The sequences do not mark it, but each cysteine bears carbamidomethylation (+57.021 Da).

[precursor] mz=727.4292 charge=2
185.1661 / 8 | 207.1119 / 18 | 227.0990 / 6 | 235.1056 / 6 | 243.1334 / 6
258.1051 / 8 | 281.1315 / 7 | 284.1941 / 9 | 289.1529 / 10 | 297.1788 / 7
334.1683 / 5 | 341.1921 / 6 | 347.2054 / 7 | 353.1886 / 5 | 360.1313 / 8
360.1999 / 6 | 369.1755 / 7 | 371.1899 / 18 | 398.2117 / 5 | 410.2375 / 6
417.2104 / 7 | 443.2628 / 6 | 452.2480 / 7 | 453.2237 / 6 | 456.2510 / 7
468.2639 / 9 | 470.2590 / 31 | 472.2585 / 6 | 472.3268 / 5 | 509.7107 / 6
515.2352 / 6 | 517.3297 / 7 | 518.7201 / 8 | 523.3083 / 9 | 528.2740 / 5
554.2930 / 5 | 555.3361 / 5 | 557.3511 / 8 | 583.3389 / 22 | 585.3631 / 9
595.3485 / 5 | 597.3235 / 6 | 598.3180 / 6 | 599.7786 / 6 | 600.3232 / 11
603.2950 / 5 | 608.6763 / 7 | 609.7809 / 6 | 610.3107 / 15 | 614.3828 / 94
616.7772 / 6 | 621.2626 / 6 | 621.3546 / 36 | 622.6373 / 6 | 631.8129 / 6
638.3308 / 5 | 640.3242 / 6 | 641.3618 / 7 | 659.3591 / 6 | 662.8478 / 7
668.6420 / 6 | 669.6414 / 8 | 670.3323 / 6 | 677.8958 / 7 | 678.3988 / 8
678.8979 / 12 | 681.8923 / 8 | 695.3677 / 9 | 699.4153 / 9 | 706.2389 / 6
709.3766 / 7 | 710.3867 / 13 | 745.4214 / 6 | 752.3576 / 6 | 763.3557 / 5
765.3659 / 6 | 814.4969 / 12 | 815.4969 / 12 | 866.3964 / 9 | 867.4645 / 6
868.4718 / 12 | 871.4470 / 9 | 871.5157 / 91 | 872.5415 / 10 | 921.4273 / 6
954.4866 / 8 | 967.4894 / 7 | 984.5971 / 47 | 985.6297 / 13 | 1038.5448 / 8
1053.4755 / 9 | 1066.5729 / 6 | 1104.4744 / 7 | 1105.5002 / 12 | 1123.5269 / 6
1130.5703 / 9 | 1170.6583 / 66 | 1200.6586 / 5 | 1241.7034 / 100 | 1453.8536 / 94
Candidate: VIAGELGSLPELKK, probability 0.99
Chemical formula: C66H116N16O20
Calculated mass: 1452.8552 Da
Matched intensity: 56%
Bonds covered: 9 of 13
Source protein: Leucine--tRNA ligase, cytoplasmic (LARS1, A0A3S5ZPT9)
Residues the ladder does not order: G4-E5, S8-L9, L12-K14
Marked peaks: y12 (1241.70), parent (1453.85), y5 (614.38), y8 (871.52), y11 (1170.66), y9 (984.60), y12(2+) (621.35), b5 (470.26), b6 (583.34), internal IAGE (371.19), y7+i (815.50), y7 (814.50), y13(2+)+2i (678.90), b3 (284.19), internal AGE (258.11), y13(2+)+i (678.40), a2 (185.17), b5-18 (452.25), y13(2+) (677.90), b8-18 (709.38), y4 (517.33), internal EL (243.13), internal PE (227.10), b11 (1066.57)

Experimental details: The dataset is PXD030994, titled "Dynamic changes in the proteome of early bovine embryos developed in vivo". organism=Bos taurus. Conditions of this sample: strain: Holstein (donor dams); material: pooled embryos; setting: developed in vivo; time: 8-12 cell stage. Cleaved with trypsin. What were the spectra measured on? timsTOF Pro.